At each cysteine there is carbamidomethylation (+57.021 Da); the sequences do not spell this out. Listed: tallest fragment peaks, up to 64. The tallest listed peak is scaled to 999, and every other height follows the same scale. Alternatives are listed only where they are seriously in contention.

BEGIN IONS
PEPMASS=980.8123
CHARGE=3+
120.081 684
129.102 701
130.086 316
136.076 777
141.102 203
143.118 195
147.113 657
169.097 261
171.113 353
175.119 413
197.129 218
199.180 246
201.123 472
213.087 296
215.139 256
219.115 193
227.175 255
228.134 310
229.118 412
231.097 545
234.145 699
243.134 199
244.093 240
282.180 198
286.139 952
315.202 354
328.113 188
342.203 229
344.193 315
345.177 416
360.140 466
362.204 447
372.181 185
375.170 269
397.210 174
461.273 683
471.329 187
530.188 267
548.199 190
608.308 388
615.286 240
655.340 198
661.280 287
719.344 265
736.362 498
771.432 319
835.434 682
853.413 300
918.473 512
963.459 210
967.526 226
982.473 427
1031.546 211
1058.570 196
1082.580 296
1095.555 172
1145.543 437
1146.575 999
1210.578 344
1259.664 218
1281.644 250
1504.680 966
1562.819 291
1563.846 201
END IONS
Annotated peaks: 147.113 [y_1]; 234.145 [y_2]; 362.204 [y_3]; 461.273 [y_4]; 608.308 [y_5]; 736.362 [y_6]; 835.434 [y_7]; 982.473 [y_8]; 1095.555 [y_9]; 1210.578 [y_10]; 548.199 [b_5]; 661.280 [b_6]; 1145.543 [b_10]; 1504.680 [b_13]; 129.102 [y_1-H2O]; 130.086 [y_1-NH3]; 344.193 [y_3-H2O]; 345.177 [y_3-NH3]; 719.344 [y_6-NH3]; 771.432 [y_7-CH4SO]; 918.473 [y_8-CH4SO]; 1146.575 [y_10-CH4SO]; 1259.664 [y_11-CH4SO]; 530.188 [b_5-H2O]; 615.286 [b_11-NH3(2+)]; 197.129 [int. IT-H2O]; 199.180 [int. LL-CO]; 201.123 [int. DI-CO]; 213.087 [int. PD]; 215.139 [int. IT]; 227.175 [int. LL]; 228.134 [int. VQ]; 229.118 [int. DI]; 231.097 [int. TE]; 243.134 [int. EI]; 244.093 [int. NE]; 328.113 [int. PDD]; 342.203 [int. LLD]; 360.140 [int. TEE]; 375.170 [int. M[+15.9949]VQ]; 136.076 [imm. Y]
Putative peptide: YGPDDIKNEITEELLDLM[+15.9949]VQM[+15.9949]VQSK (0.99)
Chemical formula: C126H206N30O46S2
Error: +0.2 ppm
Share of listed intensity explained: 71%
Cleavages seen: 14 of 24

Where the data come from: Species in the dataset: Spodoptera frugiperda and Trichoplusia ni. Conditions of this sample: strain: Sf21; material: cells; extract: tryptic peptides, high pH reversed-phase prefractionated; method: MaxQuant Andromeda peak list, HCD FTMS. The digest was prepared with trypsin. Where isotope peaks gave a fragment's charge, it was converted to its singly charged m/z.